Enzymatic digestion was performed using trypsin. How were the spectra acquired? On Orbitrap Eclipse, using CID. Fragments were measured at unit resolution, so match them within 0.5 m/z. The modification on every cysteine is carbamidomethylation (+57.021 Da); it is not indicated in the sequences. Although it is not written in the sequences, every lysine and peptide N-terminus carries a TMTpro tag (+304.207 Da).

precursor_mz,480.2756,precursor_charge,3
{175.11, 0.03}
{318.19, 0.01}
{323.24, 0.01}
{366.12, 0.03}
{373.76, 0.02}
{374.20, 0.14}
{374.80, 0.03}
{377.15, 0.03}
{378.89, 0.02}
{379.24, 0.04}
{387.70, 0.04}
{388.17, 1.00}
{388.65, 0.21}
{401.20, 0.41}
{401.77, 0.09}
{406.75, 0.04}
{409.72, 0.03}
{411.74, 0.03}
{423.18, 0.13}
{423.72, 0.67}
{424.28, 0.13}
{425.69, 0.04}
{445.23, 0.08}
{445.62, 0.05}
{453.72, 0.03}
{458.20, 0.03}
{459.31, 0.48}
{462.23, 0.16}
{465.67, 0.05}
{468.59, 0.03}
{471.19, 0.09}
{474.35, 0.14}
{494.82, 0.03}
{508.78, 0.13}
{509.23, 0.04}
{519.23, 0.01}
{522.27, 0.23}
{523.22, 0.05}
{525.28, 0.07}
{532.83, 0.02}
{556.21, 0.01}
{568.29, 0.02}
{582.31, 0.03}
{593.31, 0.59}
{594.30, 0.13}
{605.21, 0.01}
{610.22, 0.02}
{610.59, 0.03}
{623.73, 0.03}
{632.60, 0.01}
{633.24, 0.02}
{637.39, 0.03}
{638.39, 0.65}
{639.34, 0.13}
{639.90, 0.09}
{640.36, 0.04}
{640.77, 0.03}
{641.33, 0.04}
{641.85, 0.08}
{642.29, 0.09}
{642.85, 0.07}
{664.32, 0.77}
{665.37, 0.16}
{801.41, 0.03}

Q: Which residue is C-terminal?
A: The residue is arginine (R).

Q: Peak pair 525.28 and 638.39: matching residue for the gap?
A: The gap comes to 113.11. The residue that fits is leucine or isoleucine (L/I), residue mass 113.08.

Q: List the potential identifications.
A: YGLHAAVFTR [0.99]

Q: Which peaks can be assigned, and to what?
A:
  175.11 y1
  388.17 b4 2+
  401.20 y7 2+
  423.18 y3
  423.72 b5 2+
  459.31 b6 2+
  474.35 p-H2O 3+
  508.78 b7 2+
  522.27 y4
  523.22 y4 isotope
  525.28 b2
  582.31 b8 2+
  593.31 y5
  594.30 y5 isotope
  638.39 b3
  639.34 b3 isotope
  664.32 y6
  665.37 y6 isotope
  801.41 y7